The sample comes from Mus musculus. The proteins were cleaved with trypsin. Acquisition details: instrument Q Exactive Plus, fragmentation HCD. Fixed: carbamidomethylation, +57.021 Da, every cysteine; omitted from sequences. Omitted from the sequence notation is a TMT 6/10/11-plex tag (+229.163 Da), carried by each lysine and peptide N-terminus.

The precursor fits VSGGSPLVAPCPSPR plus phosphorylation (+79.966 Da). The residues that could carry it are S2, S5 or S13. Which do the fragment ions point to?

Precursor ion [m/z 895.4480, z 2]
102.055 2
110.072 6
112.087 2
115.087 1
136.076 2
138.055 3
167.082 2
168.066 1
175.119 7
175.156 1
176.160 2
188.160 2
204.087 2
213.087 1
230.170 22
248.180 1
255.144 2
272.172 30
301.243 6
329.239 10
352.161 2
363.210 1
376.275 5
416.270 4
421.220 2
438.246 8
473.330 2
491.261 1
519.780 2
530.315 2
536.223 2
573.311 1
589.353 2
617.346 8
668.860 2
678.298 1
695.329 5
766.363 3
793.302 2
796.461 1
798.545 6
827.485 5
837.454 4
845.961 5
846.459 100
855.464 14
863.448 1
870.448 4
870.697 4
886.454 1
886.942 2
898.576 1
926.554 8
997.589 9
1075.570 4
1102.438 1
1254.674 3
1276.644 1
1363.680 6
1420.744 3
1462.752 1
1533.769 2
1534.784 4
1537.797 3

Modification at S13 explains b5 at 617.346, b8 at 926.554 and b9 at 997.589; modification at S5 does not. S13, not S2, is consistent with b5 at 617.346, b8 at 926.554 and b9 at 997.589. The modification is on S13: VSGGSPLVAPCPS(ph)PR.

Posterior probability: 0.99
Peak annotations: 112.087 (imm R-NH3) | 175.119 (y1) | 230.170 (intact tag) | 255.144 (y2-NH3) | 272.172 (y2) | 301.243 (a1) | 329.239 (b1) | 416.270 (b2) | 438.246 (y4-H3PO4) | 530.315 (b4) | 536.223 (y4) | 589.353 (a5) | 617.346 (b5) | 695.329 (y6-H3PO4) | 766.363 (y7-H3PO4) | 793.302 (y6) | 827.485 (b7) | 846.459 (precursor-H3PO4++) | 886.942 (precursor-NH3++) | 926.554 (b8) | 997.589 (b9) | 1075.570 (y10-H3PO4) | 1254.674 (b11) | 1276.644 (y13-H3PO4) | 1363.680 (y14-H3PO4) | 1420.744 (b13-H3PO4)